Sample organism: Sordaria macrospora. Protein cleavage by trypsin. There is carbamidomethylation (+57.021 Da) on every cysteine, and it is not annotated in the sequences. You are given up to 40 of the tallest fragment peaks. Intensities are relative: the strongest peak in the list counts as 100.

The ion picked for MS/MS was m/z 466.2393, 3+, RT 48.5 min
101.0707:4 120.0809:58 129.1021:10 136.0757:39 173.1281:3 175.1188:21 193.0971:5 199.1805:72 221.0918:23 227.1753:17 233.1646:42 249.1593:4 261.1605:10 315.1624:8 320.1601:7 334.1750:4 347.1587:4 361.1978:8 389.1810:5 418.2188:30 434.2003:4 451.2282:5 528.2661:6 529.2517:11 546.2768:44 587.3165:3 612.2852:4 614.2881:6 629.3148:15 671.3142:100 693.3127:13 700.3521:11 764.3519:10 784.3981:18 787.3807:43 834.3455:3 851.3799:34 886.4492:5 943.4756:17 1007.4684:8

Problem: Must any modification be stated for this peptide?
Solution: Yes. Modification list: oxidation on M8.

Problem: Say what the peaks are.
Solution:
m/z 175.1188: y1 +R
m/z 361.1978: y2 +W
m/z 418.2188: y3 +G
m/z 546.2768: y4 +Q
m/z 693.3127: y5 +M(ox)
m/z 347.1587: y5++
m/z 764.3519: y6 +A
m/z 851.3799: y7 +S
m/z 1007.4684: y9 +GV
m/z 227.1753: b2 +LI
m/z 528.2661: y4-H2O
m/z 529.2517: y4-NH3
m/z 629.3148: y5-CH4SO
m/z 315.1624: y5-CH4SO++
m/z 700.3521: y6-CH4SO
m/z 787.3807: y7-CH4SO
m/z 886.4492: y8-CH4SO
m/z 943.4756: y9-CH4SO
m/z 199.1805: a2
m/z 193.0971: int. YG-CO
m/z 221.0918: int. YG
m/z 320.1601: int. YGV
m/z 334.1750: int. IYG
m/z 101.0707: imm Q
m/z 136.0757: imm Y

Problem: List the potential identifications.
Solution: {"LIYGVSAM(ox)QGWR": "almost certain, 99%"}
Likely interfering peptide: FLGYFER (2+, m/z 466.24): b2 261.1605, y3 451.2282, y4 614.2881, y5 671.3142, y6 784.3981